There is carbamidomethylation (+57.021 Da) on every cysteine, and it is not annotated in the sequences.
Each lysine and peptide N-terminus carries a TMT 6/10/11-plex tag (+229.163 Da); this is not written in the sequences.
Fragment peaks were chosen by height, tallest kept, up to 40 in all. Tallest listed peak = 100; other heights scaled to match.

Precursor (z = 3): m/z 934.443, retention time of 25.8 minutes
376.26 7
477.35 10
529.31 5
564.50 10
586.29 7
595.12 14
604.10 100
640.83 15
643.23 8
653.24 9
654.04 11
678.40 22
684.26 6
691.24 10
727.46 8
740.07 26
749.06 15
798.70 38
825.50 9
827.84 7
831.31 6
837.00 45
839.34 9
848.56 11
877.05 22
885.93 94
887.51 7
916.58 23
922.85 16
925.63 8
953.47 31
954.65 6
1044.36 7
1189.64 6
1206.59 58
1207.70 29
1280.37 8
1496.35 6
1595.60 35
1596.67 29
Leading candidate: LS[Phospho]AEENPDDSEVPSSSGINSTK
Reliability: 0.90
Other contenders: none
Calculated monoisotopic mass: 2800.3057 Da; Intensity explained: 60%; Protein match: General transcription factor 3C polypeptide 3 (GTF3C3, Q9Y5Q9); Protein positions: 42-63; Taxon: Homo sapiens; Precursor neutral mass: 2800.307 Da; Order not fixed by the main ion series: L1-E5, P7-D9, P13-S16, G17-I18
Peaks accounted for:
376.26,y1
477.35,y2
564.50,y3
678.40,y4
848.56,y6
1206.59,y10
604.10,y10++
653.24,y11++
839.34,b5
953.47,b6
640.83,b9++
684.26,b10++
749.06,b11++
1595.60,b12
798.70,b12++
1189.64,y10-NH3
740.07,b11-H2O++
954.65,b6 iso1
1207.70,y10 iso1
1596.67,b12 iso1

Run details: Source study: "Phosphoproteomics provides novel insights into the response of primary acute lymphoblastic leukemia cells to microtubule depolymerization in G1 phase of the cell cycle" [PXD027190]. The sample was obtained from Homo sapiens. Sample details: strain: ALL-5 primary acute lymphoblastic leukemia cells; material: cells (G1 phase, elutriated); health: acute lymphoblastic leukemia; medium: Iscove's Modified Dulbecco's Medium with supplements; extract: phosphopeptide enriched (TiO2 and Fe-NTA). Proteins were digested with trypsin. The mass spectrometer was Orbitrap Fusion Lumos. MS2 resolution: low (0.5 m/z tolerance).